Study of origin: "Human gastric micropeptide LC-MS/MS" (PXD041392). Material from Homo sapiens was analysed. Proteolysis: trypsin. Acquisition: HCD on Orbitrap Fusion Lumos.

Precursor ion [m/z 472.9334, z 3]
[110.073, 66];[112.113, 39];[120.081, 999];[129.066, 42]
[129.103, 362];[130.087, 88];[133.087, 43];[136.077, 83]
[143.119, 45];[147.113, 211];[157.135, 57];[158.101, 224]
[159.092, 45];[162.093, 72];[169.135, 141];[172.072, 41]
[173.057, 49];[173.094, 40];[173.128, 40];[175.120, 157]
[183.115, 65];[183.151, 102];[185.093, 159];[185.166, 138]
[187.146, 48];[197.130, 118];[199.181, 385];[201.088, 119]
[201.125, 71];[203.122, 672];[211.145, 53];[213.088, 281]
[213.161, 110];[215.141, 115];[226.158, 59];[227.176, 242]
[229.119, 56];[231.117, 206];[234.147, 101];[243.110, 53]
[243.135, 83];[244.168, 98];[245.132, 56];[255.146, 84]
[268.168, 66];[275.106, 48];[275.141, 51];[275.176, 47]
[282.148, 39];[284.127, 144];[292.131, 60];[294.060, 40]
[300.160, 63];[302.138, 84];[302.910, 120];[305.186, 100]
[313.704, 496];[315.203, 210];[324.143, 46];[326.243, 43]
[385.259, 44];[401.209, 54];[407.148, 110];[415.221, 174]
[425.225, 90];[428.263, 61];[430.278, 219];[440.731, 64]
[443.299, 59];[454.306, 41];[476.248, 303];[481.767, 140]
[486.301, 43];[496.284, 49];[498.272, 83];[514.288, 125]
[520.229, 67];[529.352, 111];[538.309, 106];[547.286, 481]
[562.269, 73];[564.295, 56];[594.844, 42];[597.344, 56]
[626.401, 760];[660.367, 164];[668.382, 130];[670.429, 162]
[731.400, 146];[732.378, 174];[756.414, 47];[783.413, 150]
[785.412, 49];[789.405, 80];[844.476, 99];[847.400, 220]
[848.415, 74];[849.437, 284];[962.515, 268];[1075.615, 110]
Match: QNVISKSLDERK
Probability: 0.90
Chemical formula: C59H105N19O21 | Calculated monoisotopic mass: 1415.7732 Da | Bond coverage: 6 of 11 | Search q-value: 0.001 | Measured neutral mass: 1415.778 Da | Stretches of unproven order: Q1-N2, S5-S7, D9-R11
What each peak is: 147.113 y_1, 547.286 y_4, 660.367 y_5, 962.515 y_8, 481.767 y_8^2+, 1075.615 y_9, 538.309 y_9^2+, 243.110 b_2, 129.103 y_1-18, 130.087 y_1-17